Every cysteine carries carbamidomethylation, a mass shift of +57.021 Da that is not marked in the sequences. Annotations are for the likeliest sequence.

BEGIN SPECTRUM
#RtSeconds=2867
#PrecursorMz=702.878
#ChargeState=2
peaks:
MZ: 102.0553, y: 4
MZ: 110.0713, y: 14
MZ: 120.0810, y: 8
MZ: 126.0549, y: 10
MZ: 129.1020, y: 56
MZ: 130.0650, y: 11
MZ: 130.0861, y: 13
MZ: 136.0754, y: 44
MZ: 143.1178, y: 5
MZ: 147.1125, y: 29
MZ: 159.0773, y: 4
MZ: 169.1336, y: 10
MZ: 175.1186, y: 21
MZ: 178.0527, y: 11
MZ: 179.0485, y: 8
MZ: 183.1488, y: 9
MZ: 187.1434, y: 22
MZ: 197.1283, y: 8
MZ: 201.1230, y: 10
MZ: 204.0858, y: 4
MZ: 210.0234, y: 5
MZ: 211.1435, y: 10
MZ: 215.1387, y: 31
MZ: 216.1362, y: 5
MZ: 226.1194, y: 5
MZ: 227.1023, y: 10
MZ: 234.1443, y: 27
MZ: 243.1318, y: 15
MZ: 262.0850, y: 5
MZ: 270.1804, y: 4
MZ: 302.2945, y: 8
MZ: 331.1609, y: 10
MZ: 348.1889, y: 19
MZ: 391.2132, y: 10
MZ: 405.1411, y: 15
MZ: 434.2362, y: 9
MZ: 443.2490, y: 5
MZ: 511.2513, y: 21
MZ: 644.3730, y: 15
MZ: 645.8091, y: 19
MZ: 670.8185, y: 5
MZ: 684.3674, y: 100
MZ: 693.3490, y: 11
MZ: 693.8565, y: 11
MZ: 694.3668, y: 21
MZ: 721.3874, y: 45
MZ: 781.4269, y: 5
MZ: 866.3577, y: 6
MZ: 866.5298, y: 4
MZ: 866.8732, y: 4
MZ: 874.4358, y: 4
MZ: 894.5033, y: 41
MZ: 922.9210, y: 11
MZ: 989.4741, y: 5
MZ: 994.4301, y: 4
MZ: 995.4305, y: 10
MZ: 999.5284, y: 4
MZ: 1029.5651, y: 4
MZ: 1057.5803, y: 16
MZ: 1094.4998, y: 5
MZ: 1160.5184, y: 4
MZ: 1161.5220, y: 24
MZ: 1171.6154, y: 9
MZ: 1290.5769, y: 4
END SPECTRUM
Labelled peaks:
ion	m/z
y1+ +K	147.1125
y2+ +S	234.1443
y3+ +N	348.1889
y4+ +Y	511.2513
y6+ +PL	721.3874
b6+	684.3674
b7+ +P	781.4269
b7++	391.2132
b8+ +L	894.5033
b9+ +Y	1057.5803
b10+ +N	1171.6154
y1-H2O+	129.1020
y1-NH3+	130.0861
y2-H2O+	216.1362
y3-NH3+	331.1609
precursor-NH3++	694.3668
int. PL-CO	183.1488
int. PL	211.1435
imm E	102.0553
imm Y	136.0754
Suggested sequence: REVLADPLYNSK
Conf.: high
PTMs: none | Formula: C62H101N17O20 | Backbone bonds with an ion: 6 of 11 | Neutral mass: 1403.741 Da

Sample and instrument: The enzyme used for digestion was trypsin.